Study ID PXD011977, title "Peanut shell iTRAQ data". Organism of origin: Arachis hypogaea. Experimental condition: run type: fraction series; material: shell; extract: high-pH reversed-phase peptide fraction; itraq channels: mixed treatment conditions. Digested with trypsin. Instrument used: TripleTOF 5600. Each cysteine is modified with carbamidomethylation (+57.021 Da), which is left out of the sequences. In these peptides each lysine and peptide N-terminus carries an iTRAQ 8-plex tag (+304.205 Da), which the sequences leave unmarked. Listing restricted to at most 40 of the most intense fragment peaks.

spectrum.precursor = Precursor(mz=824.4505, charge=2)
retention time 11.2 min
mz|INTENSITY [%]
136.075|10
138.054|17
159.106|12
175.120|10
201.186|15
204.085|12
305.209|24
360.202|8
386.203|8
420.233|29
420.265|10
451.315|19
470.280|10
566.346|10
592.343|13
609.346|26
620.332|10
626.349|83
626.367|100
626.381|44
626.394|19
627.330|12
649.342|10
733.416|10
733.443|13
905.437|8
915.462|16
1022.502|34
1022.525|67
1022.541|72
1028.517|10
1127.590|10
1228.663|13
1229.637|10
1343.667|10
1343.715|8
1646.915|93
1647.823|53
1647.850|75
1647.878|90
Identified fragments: 175.120 is y1 +R | 626.367 is y6 | 915.462 is y9 +SSD | 1028.517 is y10 +I | 1127.590 is y11 +V | 1228.663 is y12 +T | 420.233 is b1 +D | 733.443 is b4 +TVI | 1022.525 is b7 +SSD | 609.346 is y6-NH3
Call: DTVISSDPPVSAR - 99%
Modifications: only the fixed ones | Elemental formula: C63[13C]7H118N19[15N]O25 | Calculated mass: 1646.8782 Da | Bonds covered: 6 of 12 | Source protein: Alpha/beta hydrolase fold-3 domain-containing protein (Ahy_B10g103163, A0A444X3C5) | Position in protein: 50-62 | Protein's organism: Arachis hypogaea